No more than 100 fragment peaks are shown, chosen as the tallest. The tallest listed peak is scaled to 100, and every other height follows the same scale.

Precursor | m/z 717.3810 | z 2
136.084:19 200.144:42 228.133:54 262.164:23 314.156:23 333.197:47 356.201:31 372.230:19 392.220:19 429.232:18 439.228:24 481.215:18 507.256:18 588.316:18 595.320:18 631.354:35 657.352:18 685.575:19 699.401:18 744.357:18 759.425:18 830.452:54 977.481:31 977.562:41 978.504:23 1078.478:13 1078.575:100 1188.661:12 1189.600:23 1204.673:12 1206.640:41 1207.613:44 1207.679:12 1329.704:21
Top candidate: NIQTFAQNALASR (99%)
Formula: C61H100N20O20 | Share of listed intensity explained: 60% | Bonds covered: 7 of 12 | Organism: Zea mays | Order taken from the database: N1-I2, N8-L10, A11-R13
Fragment ions: 200.144 a(2), 228.133 b(2), 333.197 y(3), 356.201 b(3), 429.232 y(4)-17, 439.228 b(4)-18, 595.320 y(11)-17(2+), 631.354 y(6), 657.352 b(6)-18, 759.425 y(7), 830.452 y(8), 977.481 y(9), 1078.575 y(10), 1188.661 y(11)-18, 1189.600 y(11)-17, 1206.640 y(11)

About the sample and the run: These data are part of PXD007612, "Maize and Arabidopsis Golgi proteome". Species in the dataset: Arabidopsis thaliana and Zea mays. Peptides were generated by digestion with trypsin. Tandem mass spectra were obtained on TripleTOF 5600.